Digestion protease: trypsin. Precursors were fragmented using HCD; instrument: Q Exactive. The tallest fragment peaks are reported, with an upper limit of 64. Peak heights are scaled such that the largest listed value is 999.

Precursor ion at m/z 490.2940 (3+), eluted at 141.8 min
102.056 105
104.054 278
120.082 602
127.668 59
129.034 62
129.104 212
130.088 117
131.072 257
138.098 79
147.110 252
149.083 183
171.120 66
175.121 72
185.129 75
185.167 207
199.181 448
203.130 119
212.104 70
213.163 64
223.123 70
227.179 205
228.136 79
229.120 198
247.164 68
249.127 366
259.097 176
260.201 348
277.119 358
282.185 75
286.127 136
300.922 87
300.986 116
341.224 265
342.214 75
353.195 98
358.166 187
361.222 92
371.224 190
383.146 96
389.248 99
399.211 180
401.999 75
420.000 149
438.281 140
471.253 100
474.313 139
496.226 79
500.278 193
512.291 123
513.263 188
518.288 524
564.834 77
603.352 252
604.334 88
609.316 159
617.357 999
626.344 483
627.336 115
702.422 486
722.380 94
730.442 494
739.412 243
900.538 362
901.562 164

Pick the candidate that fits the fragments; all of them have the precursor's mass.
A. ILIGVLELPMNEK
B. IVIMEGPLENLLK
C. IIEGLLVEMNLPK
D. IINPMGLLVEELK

It is D, IINPMGLLVEELK.

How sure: 99%
Interpreted peaks:
- 102.056: imm E
- 104.054: imm M
- 129.104: y1-H2O
- 130.088: y1-NH3
- 147.110: y1
- 185.167: int(LV-CO)
- 199.181: a2
- 212.104: int(NP)
- 213.163: int(LV)
- 227.179: b2
- 228.136: int(IN)
- 229.120: int(VE)
- 259.097: int(EE)
- 260.201: y2
- 286.127: int(PMG)
- 341.224: b3
- 358.166: int(VEE)
- 371.224: y3-H2O
- 389.248: y3
- 399.211: int(PMGL)
- 438.281: b4
- 471.253: int(LVEE)
- 500.278: y4-H2O
- 518.288: y4
- 564.834: y10^2
- 609.316: b6-NH3
- 617.357: y5
- 626.344: b6
- 722.380: b7-NH3
- 730.442: y6
- 739.412: b7
- 900.538: y8